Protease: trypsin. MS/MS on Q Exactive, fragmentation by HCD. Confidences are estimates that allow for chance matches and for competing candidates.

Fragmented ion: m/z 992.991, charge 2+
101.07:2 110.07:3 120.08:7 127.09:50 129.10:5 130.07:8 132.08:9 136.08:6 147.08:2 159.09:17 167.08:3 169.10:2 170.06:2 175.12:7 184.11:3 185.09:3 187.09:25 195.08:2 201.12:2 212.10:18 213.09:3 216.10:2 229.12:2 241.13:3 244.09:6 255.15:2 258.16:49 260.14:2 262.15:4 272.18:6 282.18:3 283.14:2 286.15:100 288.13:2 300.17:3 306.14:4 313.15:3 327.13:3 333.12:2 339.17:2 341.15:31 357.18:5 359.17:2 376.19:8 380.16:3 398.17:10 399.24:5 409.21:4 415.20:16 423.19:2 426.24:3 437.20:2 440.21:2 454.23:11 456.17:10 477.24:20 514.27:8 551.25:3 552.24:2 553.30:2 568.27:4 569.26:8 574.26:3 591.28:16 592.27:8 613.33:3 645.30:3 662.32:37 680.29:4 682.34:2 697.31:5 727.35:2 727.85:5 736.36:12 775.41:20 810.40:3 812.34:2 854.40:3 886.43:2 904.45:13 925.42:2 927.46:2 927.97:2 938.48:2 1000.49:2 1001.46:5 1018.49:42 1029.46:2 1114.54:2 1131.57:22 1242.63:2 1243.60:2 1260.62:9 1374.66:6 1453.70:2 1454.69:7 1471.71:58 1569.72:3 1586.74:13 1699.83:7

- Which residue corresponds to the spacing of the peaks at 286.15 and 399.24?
  A residue mass of 113.08, that of leucine or isoleucine (L/I), matches the observed gap of 113.09.

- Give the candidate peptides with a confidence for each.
  VWLDPNEINEIANTNSR 99%

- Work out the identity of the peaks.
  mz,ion
159.09,Imm-W
175.12,y1
184.11,internal PN-CO
185.09,internal DP-CO
201.12,internal LD-CO
212.10,internal PN
213.09,internal DP
216.10,internal NT
229.12,internal LD
244.09,internal NE
258.16,a2
262.15,y2
272.18,internal WL-CO
286.15,b2
300.17,internal WL
327.13,internal DPN
339.17,internal NEI-H2O
341.15,internal PNE
357.18,internal NEI
359.17,y3-NH3
376.19,y3
399.24,b3
415.20,internal WLD
440.21,internal LDPN
454.23,internal PNEI
456.17,internal DPNE
477.24,y4
514.27,b4
568.27,internal PNEIN
574.26,y5-NH3
591.28,y5
645.30,y6-NH3
662.32,y6
697.31,internal PNEINE
727.35,y13-H2O 2+
727.85,y13-NH3 2+
736.36,y13 2+
775.41,y7
854.40,b7
886.43,y8-H2O
904.45,y8
1000.49,y9-H2O
1001.46,y9-NH3
1018.49,y9
1114.54,y10-NH3
1131.57,y10
1243.60,y11-NH3
1260.62,y11
1374.66,y12
1453.70,y13-H2O
1454.69,y13-NH3
1471.71,y13
1569.72,y14-NH3
1586.74,y14
1699.83,y15

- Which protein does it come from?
  Large ribosomal subunit protein eL19 (RpL19, P36241), residues 22 to 38.

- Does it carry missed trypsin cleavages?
  No missed cleavages.

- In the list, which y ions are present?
  y1, y2, y3, y4, y5, y6, y7, y8, y9, y10, y11, y12, y13, y14 and y15.

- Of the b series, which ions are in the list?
  b2, b3, b4 and b7.